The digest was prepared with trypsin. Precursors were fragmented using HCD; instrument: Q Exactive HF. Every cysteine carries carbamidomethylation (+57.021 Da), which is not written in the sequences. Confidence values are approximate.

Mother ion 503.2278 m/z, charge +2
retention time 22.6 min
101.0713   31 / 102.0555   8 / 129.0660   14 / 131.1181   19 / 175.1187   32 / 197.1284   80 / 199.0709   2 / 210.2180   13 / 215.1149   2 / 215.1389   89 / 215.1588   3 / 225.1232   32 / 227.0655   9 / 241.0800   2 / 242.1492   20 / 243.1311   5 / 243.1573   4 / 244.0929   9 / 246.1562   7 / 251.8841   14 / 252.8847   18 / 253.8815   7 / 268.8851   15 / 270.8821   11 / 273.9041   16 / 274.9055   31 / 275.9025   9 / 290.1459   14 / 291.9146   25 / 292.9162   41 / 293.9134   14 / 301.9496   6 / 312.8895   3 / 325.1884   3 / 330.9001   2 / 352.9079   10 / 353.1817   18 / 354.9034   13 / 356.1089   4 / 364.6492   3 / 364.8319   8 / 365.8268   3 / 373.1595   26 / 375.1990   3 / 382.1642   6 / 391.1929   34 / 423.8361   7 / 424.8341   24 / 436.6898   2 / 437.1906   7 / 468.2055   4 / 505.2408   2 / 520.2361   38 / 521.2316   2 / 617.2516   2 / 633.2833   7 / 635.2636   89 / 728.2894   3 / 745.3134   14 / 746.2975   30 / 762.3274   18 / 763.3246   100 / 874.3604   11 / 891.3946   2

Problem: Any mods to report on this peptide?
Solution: No, none to report.

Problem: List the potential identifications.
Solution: EIQDETDR
Estimated confidence: 0.99
Alternative assignments: none

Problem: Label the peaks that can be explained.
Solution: Q immonium 101.0713, a1 102.0555, y1 175.1187, a2 215.1389, b2-18 225.1232, int(IQ) 242.1492, b2 243.1311, int(QD) 244.0929, y2 290.1459, b3-18 353.1817, y6-18(2+) 373.1595, y6(2+) 382.1642, y3 391.1929, b4-18 468.2055, y4 520.2361, y5-18 617.2516, y5 635.2636, y6-18 745.3134, y6-17 746.2975, y6 763.3246

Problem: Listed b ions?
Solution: b2.